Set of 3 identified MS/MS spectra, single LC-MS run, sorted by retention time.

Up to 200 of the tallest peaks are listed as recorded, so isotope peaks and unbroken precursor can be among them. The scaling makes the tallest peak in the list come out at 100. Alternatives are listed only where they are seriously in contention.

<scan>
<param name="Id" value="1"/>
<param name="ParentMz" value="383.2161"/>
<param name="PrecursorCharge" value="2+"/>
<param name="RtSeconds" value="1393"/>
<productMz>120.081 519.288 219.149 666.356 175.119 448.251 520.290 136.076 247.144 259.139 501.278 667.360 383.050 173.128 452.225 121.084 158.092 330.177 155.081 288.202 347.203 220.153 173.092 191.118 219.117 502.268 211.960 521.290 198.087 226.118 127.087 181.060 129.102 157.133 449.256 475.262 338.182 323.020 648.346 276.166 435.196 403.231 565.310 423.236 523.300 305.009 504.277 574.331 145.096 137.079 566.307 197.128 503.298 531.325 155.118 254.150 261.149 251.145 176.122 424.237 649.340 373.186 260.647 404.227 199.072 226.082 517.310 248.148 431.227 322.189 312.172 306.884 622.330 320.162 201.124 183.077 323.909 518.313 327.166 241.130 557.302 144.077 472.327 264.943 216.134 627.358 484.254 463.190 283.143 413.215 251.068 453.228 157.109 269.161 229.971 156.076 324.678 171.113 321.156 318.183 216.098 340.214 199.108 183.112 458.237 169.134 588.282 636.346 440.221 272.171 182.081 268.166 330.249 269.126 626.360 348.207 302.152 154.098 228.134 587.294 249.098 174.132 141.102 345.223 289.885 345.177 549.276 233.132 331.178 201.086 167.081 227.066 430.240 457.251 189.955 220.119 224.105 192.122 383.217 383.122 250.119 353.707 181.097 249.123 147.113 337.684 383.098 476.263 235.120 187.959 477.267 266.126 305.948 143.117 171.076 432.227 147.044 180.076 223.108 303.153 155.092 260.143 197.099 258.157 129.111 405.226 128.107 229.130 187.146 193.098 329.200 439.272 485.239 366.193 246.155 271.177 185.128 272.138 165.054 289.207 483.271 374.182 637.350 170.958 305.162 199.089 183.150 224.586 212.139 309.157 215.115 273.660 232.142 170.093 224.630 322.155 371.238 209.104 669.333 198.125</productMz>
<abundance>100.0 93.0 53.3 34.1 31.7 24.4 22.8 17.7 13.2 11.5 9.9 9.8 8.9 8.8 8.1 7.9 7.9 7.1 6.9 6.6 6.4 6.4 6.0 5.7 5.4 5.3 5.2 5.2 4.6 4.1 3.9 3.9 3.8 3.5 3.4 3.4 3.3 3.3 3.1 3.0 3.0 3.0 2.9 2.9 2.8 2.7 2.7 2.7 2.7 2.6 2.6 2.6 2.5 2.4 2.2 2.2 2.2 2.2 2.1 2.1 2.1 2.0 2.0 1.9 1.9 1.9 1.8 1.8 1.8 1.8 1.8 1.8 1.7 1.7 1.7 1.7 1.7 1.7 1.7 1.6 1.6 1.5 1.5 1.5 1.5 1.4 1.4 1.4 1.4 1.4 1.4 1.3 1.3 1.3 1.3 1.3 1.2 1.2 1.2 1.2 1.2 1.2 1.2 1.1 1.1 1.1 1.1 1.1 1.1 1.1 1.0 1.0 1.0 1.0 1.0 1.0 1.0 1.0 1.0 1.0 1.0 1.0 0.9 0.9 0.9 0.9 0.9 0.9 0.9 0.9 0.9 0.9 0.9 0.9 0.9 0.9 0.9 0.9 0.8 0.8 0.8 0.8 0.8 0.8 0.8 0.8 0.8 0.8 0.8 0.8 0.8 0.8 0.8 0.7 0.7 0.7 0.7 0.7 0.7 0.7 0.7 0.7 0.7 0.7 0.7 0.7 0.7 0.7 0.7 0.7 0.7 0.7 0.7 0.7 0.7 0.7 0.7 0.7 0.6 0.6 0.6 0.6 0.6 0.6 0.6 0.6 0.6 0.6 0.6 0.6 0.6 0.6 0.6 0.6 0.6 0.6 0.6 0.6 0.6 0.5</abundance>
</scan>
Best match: VFATATR
Est. probability: 99%
Bonds covered: 6 of 6 | Protein's organism: Salpingoeca rosetta
Fragment assignments: 175.119 (y1) | 276.166 (y2) | 347.203 (y3) | 448.251 (y4) | 224.630 (y4++) | 519.288 (y5) | 666.356 (y6) | 247.144 (b2) | 318.183 (b3) | 157.109 (y1-H2O) | 158.092 (y1-NH3) | 258.157 (y2-H2O) | 259.139 (y2-NH3) | 330.177 (y3-NH3) | 430.240 (y4-H2O) | 431.227 (y4-NH3) | 501.278 (y5-H2O) | 251.145 (y5-H2O++) | 648.346 (y6-H2O) | 324.678 (y6-H2O++) | 229.130 (b2-H2O) | 219.149 (a2) | 383.217 (precursor++) | 145.096 (int(AT-CO)) | 155.081 (int(AT-H2O)) | 173.092 (int(AT)) | 302.152 (int(FAT-H2O)) | 320.162 (int(FAT)) | 345.177 (int(ATAT)) | 120.081 (immonium F) | 121.084 (immonium F isotope) | 176.122 (y1 isotope) | 220.153 (a2 isotope) | 248.148 (b2 isotope) | 260.143 (y2-NH3 isotope) | 331.178 (y3-NH3 isotope) | 348.207 (y3 isotope) | 432.227 (y4-NH3 isotope) | 449.256 (y4 isotope) | 520.290 (y5 isotope) | 521.290 (y5 2nd isotope) | 667.360 (y6 isotope)

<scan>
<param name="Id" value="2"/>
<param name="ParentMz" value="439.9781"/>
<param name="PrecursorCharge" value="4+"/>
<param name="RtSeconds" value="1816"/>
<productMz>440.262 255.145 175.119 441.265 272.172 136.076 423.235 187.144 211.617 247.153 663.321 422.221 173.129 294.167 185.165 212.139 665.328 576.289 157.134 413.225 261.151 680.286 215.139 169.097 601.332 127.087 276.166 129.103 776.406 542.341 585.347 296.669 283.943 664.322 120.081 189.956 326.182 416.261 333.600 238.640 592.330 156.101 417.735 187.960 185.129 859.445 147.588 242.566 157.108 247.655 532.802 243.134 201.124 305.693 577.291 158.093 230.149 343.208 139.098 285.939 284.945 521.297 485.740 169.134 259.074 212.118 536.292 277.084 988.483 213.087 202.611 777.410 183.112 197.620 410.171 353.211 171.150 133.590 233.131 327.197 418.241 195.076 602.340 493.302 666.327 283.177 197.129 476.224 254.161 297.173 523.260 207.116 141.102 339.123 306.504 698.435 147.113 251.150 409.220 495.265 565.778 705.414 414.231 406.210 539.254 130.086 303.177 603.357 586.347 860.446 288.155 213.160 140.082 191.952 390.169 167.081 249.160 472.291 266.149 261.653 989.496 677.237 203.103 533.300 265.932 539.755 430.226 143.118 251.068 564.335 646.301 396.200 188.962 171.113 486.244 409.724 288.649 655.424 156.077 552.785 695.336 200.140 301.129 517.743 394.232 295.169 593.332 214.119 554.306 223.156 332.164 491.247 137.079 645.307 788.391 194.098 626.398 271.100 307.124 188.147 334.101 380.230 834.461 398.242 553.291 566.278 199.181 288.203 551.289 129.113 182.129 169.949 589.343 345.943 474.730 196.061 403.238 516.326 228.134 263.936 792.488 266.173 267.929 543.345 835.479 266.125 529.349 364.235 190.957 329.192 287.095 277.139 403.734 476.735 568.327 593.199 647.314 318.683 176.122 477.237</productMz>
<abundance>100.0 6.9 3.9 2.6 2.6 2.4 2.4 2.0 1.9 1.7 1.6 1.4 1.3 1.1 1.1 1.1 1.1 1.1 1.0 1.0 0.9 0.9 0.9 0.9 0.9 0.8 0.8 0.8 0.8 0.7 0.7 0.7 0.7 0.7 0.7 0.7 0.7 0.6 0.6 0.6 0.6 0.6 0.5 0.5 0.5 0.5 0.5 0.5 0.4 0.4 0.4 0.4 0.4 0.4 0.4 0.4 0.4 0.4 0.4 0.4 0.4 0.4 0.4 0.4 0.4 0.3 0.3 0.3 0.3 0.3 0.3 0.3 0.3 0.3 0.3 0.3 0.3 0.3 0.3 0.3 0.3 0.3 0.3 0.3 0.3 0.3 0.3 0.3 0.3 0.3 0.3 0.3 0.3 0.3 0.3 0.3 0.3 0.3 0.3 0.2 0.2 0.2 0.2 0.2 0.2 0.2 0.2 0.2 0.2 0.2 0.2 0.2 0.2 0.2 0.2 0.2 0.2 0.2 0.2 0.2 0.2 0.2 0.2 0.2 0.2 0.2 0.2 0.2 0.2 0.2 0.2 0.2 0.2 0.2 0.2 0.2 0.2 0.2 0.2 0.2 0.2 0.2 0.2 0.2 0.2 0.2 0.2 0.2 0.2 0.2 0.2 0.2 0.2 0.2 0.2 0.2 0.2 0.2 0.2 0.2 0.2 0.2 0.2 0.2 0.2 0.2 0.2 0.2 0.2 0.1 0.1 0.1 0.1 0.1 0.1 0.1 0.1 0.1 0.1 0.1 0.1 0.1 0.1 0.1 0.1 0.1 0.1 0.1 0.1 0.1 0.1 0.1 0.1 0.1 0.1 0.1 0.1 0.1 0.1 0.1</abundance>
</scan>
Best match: RHQVALEM[Oxidation]LSYHTR
Est. probability: 99%
Bonds covered: 12 of 13 | Protein's organism: Salpingoeca rosetta
Fragment assignments: 175.119 (y1) | 276.166 (y2) | 413.225 (y3) | 207.116 (y3++) | 576.289 (y4) | 288.649 (y4++) | 663.321 (y5) | 332.164 (y5++) | 776.406 (y6) | 294.167 (b2) | 147.588 (b2++) | 422.221 (b3) | 211.617 (b3++) | 521.297 (b4) | 261.151 (b4++) | 592.330 (b5) | 296.669 (b5++) | 705.414 (b6) | 353.211 (b6++) | 834.461 (b7) | 417.735 (b7++) | 491.247 (b8++) | 157.108 (y1-H2O) | 158.093 (y1-NH3) | 396.200 (y3-NH3) | 645.307 (y5-H2O) | 646.301 (y5-NH3) | 859.445 (y7-CH4SO) | 988.483 (y8-CH4SO) | 517.743 (y8-H2O++) | 277.139 (b2-NH3) | 202.611 (b3-H2O++) | 203.103 (b3-NH3++) | 288.155 (b5-NH3++) | 409.220 (b7-NH3++) | 129.113 (a1) | 266.173 (a2) | 394.232 (a3) | 493.302 (a4) | 564.335 (a5) | 390.169 (int(LEM[Oxidation])) | 136.076 (immonium Y) | 137.079 (immonium Y isotope) | 176.122 (y1 isotope) | 212.118 (b3++ isotope) | 261.653 (b4++ isotope) | 295.169 (b2 isotope) | 297.173 (b5++ isotope) | 409.724 (b7-NH3++ isotope) | 414.231 (y3 isotope) | 577.291 (y4 isotope) | 593.332 (b5 isotope) | 664.322 (y5 isotope) | 777.410 (y6 isotope) | 860.446 (y7-CH4SO isotope)

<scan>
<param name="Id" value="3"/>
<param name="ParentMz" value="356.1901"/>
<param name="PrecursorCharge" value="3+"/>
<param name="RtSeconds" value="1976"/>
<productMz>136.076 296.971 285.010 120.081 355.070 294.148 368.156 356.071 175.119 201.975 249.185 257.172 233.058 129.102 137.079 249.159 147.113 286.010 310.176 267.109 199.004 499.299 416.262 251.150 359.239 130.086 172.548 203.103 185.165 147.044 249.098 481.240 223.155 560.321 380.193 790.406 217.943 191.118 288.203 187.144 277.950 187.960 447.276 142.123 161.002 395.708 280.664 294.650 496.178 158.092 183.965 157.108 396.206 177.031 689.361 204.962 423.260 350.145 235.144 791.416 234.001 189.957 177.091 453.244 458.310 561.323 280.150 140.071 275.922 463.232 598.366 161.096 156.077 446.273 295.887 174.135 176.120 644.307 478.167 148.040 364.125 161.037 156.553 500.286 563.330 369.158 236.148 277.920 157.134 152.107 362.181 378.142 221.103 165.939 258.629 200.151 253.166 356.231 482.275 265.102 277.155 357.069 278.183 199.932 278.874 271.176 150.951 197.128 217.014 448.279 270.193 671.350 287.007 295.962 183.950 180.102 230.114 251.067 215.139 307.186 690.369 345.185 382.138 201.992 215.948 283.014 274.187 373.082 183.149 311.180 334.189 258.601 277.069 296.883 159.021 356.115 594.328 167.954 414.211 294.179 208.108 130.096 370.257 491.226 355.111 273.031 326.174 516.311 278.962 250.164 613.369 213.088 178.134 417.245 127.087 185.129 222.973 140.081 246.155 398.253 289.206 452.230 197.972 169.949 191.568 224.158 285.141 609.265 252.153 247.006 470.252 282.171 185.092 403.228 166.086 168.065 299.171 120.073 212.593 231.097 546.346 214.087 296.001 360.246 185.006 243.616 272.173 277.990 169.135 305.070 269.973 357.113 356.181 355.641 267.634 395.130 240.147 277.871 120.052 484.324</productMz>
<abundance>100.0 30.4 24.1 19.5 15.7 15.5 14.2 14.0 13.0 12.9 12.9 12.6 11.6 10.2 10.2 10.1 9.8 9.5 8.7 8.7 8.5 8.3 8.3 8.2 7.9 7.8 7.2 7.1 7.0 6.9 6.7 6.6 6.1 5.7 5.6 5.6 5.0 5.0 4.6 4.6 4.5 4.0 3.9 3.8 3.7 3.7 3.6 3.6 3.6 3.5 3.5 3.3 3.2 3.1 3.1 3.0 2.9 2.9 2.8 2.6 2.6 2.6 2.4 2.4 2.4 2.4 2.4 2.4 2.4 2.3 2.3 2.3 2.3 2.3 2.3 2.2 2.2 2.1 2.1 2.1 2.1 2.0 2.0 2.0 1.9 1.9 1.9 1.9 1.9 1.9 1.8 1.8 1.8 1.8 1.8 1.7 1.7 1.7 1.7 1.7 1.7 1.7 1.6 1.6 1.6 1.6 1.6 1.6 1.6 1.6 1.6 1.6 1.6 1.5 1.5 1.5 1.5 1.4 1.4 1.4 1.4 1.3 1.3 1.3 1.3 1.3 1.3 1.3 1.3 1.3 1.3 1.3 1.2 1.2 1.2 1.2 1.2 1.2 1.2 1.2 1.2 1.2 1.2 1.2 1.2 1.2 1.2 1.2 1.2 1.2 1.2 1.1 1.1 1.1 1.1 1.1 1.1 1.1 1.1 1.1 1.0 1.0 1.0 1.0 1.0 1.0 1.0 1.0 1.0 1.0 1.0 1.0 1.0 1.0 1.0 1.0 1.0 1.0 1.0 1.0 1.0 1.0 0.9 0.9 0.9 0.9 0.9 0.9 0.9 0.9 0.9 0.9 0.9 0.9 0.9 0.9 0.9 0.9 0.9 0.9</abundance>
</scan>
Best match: YLTEHIYK
Est. probability: 99%
Bonds covered: 6 of 7 | Protein's organism: Salpingoeca rosetta
Fragment assignments: 147.113 (y1) | 310.176 (y2) | 423.260 (y3) | 560.321 (y4) | 280.664 (y4++) | 689.361 (y5) | 345.185 (y5++) | 790.406 (y6) | 395.708 (y6++) | 277.155 (b2) | 644.307 (b5) | 129.102 (y1-H2O) | 130.086 (y1-NH3) | 671.350 (y5-H2O) | 249.159 (a2) | 350.145 (int(TEH-H2O)) | 362.181 (int(EHI-H2O)) | 368.156 (int(TEH)) | 380.193 (int(EHI)) | 414.211 (int(HIY)) | 481.240 (int(LTEH)) | 136.076 (immonium Y) | 137.079 (immonium Y isotope) | 250.164 (a2 isotope) | 311.180 (y2 isotope) | 369.158 (int(TEH) isotope) | 561.323 (y4 isotope) | 690.369 (y5 isotope) | 791.416 (y6 isotope)

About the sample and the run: Protease used: trypsin.